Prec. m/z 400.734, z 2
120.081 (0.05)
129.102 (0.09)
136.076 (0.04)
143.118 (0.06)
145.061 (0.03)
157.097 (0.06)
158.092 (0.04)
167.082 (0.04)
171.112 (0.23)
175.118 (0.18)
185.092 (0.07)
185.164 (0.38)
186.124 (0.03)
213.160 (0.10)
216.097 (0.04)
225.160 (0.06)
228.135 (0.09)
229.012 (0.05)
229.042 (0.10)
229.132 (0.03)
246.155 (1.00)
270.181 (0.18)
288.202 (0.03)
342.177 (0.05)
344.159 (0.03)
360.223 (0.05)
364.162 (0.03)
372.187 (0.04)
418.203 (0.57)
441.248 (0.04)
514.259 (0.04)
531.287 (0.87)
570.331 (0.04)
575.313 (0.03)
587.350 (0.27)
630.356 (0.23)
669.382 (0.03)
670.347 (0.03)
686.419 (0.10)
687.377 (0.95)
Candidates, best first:
1. LGVLGDAR - 99%
PTMs: none; Explained intensity: 79%; Backbone bonds with an ion: 6 of 7; Source protein: Arf-GAP with GTPase, ANK repeat and PH domain-containing protein 2 (AGAP2, Q99490); Protein positions: 409-416; Species: Homo sapiens; Residues whose order the peaks leave open: G5-D6
What each peak is:
* 129.102 = internal-GV-CO
* 143.118 = a2+
* 157.097 = internal-GV
* 158.092 = y1-NH3+
* 171.112 = b2+
* 175.118 = y1+
* 185.164 = internal-VL-CO
* 213.160 = internal-VL
* 229.132 = y2-NH3+
* 246.155 = y2+
* 270.181 = b3+
* 344.159 = y3-NH3+
* 418.203 = y4+
* 514.259 = y5-NH3+
* 531.287 = y5+
* 630.356 = y6+
* 670.347 = y7-NH3+
* 687.377 = y7+

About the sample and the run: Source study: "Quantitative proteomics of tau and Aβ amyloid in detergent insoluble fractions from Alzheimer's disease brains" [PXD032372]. The sample was prepared from Homo sapiens. Conditions of this sample: material: frontal cortex; clinical group: Alzheimer's disease. The protein sample was treated with trypsin for digestion. Acquisition: HCD on Orbitrap Eclipse.